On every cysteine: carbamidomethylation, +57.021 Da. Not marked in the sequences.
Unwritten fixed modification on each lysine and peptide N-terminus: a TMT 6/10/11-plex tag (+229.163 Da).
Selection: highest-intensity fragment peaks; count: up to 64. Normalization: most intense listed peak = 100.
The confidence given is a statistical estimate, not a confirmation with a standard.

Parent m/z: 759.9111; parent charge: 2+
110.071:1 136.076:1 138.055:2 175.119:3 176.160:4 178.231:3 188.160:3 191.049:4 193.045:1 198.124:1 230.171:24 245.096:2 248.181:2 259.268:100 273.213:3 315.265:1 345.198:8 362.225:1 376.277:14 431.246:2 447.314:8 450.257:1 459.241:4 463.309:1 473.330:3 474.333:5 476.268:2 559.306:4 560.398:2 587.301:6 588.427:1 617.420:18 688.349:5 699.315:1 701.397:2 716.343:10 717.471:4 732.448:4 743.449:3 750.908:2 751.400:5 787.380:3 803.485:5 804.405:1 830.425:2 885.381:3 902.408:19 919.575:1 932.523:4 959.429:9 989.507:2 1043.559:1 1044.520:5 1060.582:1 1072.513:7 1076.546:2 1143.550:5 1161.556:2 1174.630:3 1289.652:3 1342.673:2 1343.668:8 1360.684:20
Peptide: DNQEADGLAK
Match probability: 99%
Explained intensity: 48%; Bonds covered: 9 of 9; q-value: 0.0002; Protein match: Uncharacterized protein YpeP (ypeP, P54164); Position in protein: 194-203; Precursor neutral mass: 1517.808 Da; Order taken from the database: none
Fragment annotation:
- cleaved tag, 230.171
- b1+, 345.198
- y1+, 376.277
- a2+, 431.246
- y2+, 447.314
- b2+, 459.241
- a3+, 559.306
- y3+, 560.398
- b3+, 587.301
- y4+, 617.420
- a4+, 688.349
- b4-NH3+, 699.315
- b4+, 716.343
- y5+, 732.448
- parent-H2O++, 750.908
- parent-NH3++, 751.400
- b5+, 787.380
- y6+, 803.485
- b6-NH3+, 885.381
- b6+, 902.408
- y7+, 932.523
- b7+, 959.429
- y8-NH3+, 1043.559
- a8+, 1044.520
- y8+, 1060.582
- b8+, 1072.513
- b9+, 1143.550
- y9+, 1174.630

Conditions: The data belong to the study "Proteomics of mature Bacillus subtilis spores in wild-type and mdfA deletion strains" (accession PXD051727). The sample comes from Bacillus subtilis PY79. Recorded for this sample: strain: PY79; material: mature spores; extract: high pH reversed-phase peptide fraction; fraction: 1. Enzyme used for proteolysis: trypsin. The experiment used Orbitrap Fusion as its mass spectrometer.